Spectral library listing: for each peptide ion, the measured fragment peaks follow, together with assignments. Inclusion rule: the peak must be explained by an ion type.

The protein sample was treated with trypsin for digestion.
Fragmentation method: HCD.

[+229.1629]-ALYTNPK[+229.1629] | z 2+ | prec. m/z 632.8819
- m/z=136.0747, I=0.04 immonium Y
- m/z=230.1688, I=1.00 whole tag
- m/z=273.2109, I=0.19 a1
- m/z=301.2055, I=0.43 b1
- m/z=376.2735, I=0.26 y1
- m/z=386.2942, I=0.11 a2
- m/z=414.2888, I=0.36 b2
- m/z=473.3255, I=0.79 y2
- m/z=549.3559, I=0.08 a3
- m/z=570.3406, I=0.03 y3-NH3
- m/z=577.3508, I=0.27 b3
- m/z=587.3676, I=0.14 y3
- m/z=624.3700, I=0.05 precursor-NH3 2+
- m/z=650.4029, I=0.05 a4
- m/z=660.3879, I=0.05 b4-H2O
- m/z=678.3975, I=0.22 b4
- m/z=688.4142, I=0.20 y4
- m/z=764.4446, I=0.09 a5
- m/z=774.4290, I=0.05 b5-H2O
- m/z=792.4394, I=0.32 b5
- m/z=851.4752, I=0.17 y5
- m/z=964.5598, I=0.12 y6
Confidence: 99%